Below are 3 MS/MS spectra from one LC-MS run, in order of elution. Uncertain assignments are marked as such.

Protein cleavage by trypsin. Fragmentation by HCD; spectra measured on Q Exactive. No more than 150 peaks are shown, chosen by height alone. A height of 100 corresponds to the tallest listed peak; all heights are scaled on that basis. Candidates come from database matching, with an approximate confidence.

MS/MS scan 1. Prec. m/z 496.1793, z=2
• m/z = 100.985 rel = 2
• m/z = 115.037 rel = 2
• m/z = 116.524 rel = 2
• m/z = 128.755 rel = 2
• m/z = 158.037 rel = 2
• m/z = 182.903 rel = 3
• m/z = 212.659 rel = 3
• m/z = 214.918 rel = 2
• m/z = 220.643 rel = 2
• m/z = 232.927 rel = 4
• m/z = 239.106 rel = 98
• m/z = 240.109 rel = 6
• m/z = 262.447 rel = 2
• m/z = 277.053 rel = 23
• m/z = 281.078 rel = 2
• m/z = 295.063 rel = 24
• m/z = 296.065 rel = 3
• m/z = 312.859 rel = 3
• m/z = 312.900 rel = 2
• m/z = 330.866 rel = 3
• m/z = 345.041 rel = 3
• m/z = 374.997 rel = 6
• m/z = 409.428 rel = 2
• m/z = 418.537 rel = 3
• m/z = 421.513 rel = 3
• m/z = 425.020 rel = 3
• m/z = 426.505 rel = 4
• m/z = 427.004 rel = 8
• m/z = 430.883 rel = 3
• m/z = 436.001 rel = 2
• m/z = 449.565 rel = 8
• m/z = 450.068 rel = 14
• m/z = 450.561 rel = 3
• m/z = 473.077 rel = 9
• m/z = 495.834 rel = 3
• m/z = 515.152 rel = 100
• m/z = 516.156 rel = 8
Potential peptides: no peptide assigned

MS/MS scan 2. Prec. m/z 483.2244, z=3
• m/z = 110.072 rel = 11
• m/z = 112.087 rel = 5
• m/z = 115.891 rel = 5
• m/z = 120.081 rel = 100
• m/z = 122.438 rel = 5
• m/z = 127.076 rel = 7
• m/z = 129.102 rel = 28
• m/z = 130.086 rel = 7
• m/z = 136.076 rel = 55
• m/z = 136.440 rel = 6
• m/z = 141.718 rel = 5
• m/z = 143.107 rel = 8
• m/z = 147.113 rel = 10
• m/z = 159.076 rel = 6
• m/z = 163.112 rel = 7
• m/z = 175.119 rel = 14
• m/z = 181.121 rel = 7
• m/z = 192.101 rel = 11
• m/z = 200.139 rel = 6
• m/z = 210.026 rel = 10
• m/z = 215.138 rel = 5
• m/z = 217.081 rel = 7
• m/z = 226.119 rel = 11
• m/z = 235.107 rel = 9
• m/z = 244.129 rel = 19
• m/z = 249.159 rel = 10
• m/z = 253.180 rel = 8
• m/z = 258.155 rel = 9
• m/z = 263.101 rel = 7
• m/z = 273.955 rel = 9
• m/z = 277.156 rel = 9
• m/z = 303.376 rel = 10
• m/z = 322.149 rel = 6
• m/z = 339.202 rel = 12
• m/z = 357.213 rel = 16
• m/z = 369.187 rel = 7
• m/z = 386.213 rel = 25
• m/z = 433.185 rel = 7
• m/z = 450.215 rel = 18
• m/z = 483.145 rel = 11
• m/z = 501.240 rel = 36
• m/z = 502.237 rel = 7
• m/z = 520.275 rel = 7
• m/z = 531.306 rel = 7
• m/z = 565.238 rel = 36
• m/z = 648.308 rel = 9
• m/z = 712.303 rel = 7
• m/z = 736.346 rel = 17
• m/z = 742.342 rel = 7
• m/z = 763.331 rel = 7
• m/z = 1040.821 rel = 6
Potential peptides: {"DKIYTDFDQM[Oxidation]R": "95%"}
Share of listed intensity explained: 68%; Residues the ladder does not order: D1-K2, T5-D6
Fragment matches: 120.081 is imm. F, 136.076 is imm. Y, 501.240 is y4-CH4SO, 565.238 is y4, 386.213 is y3-CH4SO, 244.129 is b2, 450.215 is y3, 736.346 is b6, 357.213 is b3, 175.119 is y1, 339.202 is b3-H2O, 226.119 is b2-H2O, 249.159 is int. IY-CO, 235.107 is int. DF-CO, 258.155 is y2-CH4SO, 648.308 is y5-CH4SO, 277.156 is int. IY, 712.303 is y5, 433.185 is y3-NH3, 263.101 is int. DF, 763.331 is y6-CH4SO, 217.081 is int. TD, 520.275 is b4, 322.149 is y2, 112.087 is imm. R-NH3

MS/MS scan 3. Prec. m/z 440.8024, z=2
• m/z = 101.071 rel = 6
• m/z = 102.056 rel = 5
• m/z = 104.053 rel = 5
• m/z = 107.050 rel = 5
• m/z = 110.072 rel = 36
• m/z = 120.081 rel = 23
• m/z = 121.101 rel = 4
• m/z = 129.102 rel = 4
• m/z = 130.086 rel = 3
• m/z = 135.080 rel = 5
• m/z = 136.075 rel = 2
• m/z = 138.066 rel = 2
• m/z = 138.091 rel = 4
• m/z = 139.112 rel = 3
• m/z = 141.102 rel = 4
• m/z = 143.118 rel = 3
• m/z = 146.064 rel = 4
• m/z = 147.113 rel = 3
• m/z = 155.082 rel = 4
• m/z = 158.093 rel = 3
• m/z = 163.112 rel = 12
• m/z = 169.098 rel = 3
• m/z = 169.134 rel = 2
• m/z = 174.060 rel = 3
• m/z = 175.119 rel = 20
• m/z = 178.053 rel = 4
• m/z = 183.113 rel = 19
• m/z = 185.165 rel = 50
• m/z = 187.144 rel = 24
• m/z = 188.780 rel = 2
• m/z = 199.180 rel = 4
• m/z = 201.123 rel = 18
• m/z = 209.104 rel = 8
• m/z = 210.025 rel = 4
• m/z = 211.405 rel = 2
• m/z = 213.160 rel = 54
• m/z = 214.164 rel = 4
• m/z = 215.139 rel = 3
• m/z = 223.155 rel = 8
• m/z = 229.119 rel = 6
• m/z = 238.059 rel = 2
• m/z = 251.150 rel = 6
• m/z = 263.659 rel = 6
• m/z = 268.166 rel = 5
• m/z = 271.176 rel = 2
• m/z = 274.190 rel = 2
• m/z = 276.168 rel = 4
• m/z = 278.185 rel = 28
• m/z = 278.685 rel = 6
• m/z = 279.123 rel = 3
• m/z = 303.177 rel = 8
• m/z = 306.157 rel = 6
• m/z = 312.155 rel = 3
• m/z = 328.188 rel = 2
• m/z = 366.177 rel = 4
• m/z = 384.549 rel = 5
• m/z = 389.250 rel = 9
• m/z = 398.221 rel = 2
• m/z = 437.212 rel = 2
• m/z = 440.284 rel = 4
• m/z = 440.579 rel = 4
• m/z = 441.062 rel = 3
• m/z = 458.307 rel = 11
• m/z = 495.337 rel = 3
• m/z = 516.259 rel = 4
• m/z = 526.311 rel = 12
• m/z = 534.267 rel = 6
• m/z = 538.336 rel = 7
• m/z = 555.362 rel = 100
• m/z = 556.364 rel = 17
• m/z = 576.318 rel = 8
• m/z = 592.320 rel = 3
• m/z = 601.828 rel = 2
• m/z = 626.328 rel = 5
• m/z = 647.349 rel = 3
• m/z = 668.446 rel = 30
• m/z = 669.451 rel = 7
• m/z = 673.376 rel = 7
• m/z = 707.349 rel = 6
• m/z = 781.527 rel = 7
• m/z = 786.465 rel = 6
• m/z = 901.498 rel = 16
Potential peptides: {"VLLPGILR": "85%"}
Share of listed intensity explained: 47%; Residues the ladder does not order: G5-L7
Fragment matches: 555.362 is y5, 213.160 is b2, 185.165 is a2, 668.446 is y6, 278.185 is y5++, 175.119 is y1, 556.364 is y5 13C, 458.307 is y4, 669.451 is y6 13C, 781.527 is y7, 538.336 is y5-NH3, 278.685 is y5++ 13C, 268.166 is int. LPG, 214.164 is b2 13C, 155.082 is int. PG, 158.093 is y1-NH3, 271.176 is y2-NH3
Another precursor seems to contribute: EVTIPAHIDIFHLTR/4 at m/z 441.25, with 229.119 is b2, 276.168 is y2, 389.250 is y3, 526.311 is y4, 673.376 is y5, 786.465 is y6